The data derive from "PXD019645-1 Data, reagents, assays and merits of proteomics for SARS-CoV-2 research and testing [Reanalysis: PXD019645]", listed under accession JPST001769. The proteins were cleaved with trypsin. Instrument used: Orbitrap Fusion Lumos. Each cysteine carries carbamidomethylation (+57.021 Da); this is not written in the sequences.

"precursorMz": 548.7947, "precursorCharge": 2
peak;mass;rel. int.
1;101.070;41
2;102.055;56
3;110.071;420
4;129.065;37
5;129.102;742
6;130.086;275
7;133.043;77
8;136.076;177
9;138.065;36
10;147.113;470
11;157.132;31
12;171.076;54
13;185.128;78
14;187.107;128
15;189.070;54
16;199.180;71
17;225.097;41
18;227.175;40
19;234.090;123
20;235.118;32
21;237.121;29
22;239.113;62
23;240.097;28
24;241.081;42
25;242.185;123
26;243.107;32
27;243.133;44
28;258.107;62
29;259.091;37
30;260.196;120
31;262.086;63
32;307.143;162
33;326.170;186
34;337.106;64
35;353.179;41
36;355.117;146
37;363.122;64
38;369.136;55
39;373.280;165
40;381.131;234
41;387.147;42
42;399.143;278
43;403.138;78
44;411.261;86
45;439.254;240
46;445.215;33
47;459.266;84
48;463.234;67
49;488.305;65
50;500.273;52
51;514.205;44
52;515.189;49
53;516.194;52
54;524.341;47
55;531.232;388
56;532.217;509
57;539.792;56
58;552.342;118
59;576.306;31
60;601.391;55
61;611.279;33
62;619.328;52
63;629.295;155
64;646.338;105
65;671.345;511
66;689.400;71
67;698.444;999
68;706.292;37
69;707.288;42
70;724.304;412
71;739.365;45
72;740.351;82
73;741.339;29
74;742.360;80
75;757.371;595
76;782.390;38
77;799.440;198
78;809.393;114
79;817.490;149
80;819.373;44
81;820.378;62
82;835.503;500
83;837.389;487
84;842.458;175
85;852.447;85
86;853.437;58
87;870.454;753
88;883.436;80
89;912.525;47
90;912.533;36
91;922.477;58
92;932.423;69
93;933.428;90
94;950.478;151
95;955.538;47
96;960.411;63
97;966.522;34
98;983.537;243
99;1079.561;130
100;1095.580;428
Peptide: M(+15.99)NHPDLLIK
Match confidence: probable, 95%
Formula: C48H81N13O14S
Calculated monoisotopic mass: 1095.5747 Da
Precursor mass error: +0.2 ppm
Backbone bonds with an ion: 6 of 8
Observed mass: 1095.575 Da
Stretches of unproven order: M1-N2, D5-L6
Peak labels: {"y6": 698.44, "y1-H2O": 129.10, "y7": 835.50, "b7": 837.39, "y1": 147.11, "imm. H": 110.07, "b6": 724.30, "b3": 399.14, "y1-NH3": 130.09, "int(PDLL)": 439.25, "b3-H2O": 381.13, "int(PDL)": 326.17, "y3": 373.28, "b8": 950.48, "y7-H2O": 817.49, "y2-H2O": 242.19, "a2": 234.09, "y2": 260.20, "int(PDLLI)": 552.34, "a7": 809.39, "b2": 262.09, "a8": 922.48, "prec-H2O++": 539.79, "y5": 601.39, "b7-H2O": 819.37, "b6-H2O": 706.29}